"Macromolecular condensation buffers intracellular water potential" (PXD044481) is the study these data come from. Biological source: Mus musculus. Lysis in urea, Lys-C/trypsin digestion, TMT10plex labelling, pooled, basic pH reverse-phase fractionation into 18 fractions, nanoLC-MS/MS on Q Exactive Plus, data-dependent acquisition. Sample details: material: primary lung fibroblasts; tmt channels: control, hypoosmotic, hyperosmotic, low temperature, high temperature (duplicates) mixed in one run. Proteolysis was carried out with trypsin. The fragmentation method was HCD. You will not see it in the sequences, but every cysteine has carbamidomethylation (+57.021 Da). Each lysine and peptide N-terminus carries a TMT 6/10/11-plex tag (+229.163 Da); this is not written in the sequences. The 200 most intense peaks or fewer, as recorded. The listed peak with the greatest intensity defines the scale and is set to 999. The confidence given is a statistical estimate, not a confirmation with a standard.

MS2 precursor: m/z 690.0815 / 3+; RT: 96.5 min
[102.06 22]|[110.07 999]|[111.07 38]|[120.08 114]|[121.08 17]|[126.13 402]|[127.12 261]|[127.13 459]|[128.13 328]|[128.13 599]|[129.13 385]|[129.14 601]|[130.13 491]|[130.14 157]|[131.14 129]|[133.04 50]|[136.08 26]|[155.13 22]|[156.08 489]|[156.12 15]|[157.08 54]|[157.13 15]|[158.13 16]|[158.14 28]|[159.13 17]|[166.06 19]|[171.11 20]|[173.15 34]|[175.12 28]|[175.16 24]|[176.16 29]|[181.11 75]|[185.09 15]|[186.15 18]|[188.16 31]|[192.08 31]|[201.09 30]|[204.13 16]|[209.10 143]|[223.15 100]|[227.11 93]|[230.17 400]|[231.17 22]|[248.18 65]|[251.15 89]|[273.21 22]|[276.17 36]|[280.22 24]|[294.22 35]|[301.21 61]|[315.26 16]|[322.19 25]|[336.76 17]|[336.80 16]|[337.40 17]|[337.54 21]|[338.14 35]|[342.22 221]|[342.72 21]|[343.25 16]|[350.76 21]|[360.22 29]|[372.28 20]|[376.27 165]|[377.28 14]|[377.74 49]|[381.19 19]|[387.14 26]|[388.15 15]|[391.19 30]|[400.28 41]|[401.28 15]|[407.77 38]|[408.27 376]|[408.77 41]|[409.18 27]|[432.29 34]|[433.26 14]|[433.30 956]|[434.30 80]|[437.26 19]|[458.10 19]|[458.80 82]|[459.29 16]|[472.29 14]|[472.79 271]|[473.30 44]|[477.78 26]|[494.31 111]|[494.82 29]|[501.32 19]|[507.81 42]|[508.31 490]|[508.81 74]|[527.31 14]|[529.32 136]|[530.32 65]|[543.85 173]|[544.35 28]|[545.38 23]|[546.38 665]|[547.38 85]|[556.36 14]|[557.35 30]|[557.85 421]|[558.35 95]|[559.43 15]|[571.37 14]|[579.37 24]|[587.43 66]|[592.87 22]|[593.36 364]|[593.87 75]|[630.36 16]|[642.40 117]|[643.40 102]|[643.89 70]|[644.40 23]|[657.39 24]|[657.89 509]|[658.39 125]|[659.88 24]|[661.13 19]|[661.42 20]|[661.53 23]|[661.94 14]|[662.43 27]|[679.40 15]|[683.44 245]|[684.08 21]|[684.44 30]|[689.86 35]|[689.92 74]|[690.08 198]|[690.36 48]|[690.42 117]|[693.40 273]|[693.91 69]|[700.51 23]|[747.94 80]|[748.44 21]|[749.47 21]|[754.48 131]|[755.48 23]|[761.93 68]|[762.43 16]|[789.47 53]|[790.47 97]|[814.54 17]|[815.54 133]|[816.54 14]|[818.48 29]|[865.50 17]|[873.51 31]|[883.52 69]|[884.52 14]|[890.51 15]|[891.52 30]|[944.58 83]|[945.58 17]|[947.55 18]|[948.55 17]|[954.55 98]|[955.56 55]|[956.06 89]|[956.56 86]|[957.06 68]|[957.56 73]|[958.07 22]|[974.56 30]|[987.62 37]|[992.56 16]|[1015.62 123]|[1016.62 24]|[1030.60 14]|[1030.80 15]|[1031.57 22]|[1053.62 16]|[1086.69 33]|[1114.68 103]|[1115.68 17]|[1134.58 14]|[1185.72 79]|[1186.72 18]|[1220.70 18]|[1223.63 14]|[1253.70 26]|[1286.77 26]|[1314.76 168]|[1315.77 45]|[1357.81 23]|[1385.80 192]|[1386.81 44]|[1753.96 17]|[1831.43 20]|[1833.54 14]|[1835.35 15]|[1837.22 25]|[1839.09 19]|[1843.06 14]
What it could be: {"KLDEAVAEAHLGK": "99%"}
Calculated monoisotopic mass: 2067.2297 Da; Share of listed intensity explained: 76%; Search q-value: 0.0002; Residues the ladder does not order: none
Assignments: 110.07 -> imm(H), 433.30 -> y2, 546.38 -> y3, 129.14 -> reporter ion, 128.13 -> reporter ion, 657.89 -> b8^2, 130.13 -> reporter ion, 508.31 -> b5^2, 127.13 -> reporter ion, 557.85 -> b6^2, 126.13 -> reporter ion, 230.17 -> whole tag, 129.13 -> reporter ion, 408.27 -> b3^2, 593.36 -> b7^2, 128.13 -> reporter ion, 693.40 -> b9^2, 472.79 -> b4^2, 127.12 -> reporter ion, 683.44 -> y4, 342.22 -> y4^2, 690.08 -> p^3, 1385.80 -> b9, 1314.76 -> b8, 376.27 -> y1, 130.14 -> reporter ion, 209.10 -> internal AH, 815.54 -> b3, 754.48 -> y5, 131.14 -> reporter ion, 658.39 -> b8^2 13C, 1015.62 -> b5, 690.42 -> p^3 13C, 1114.68 -> b6, 223.15 -> internal HL-CO, 954.55 -> y7, 558.35 -> b6^2 13C, 251.15 -> internal HL, 547.38 -> y3 13C, 944.58 -> b4, 434.30 -> y2 13C, 1185.72 -> b7, 593.87 -> b7^2 13C, 181.11 -> internal AH-CO, 508.81 -> b5^2 13C, 693.91 -> b9^2 13C, 883.52 -> y6, 761.93 -> b10^2, 587.43 -> b1, 955.56 -> y7 13C, 377.74 -> y5^2, 1315.77 -> b8 13C, 1386.81 -> b9 13C, 473.30 -> b4^2 13C, 408.77 -> b3^2 13C, 111.07 -> imm(H) 13C, 987.62 -> a5, 294.22 -> b1^2, 338.14 -> internal EAH, 1086.69 -> a6, 684.44 -> y4 13C, 201.09 -> internal EA, 818.48 -> b11^2, 409.18 -> internal AEAH, 1286.77 -> a8, 477.78 -> y7^2, 1253.70 -> y10, 322.19 -> internal AHL, 1016.62 -> b5 13C, 700.51 -> b2, 755.48 -> y5 13C, 1357.81 -> a9, 231.17 -> whole tag 13C, 102.06 -> imm(E), 684.08 -> p-H2O^3, 350.76 -> b2^2, 342.72 -> y4^2 13C, 171.11 -> internal AV, 1186.72 -> b7 13C, 1115.68 -> b6 13C, 945.58 -> b4 13C, 865.50 -> y6-H2O, 762.43 -> b10^2 13C, 1053.62 -> y8, 559.43 -> a1, 884.52 -> y6 13C, 816.54 -> b3 13C, 377.28 -> y1 13C, 527.31 -> y8^2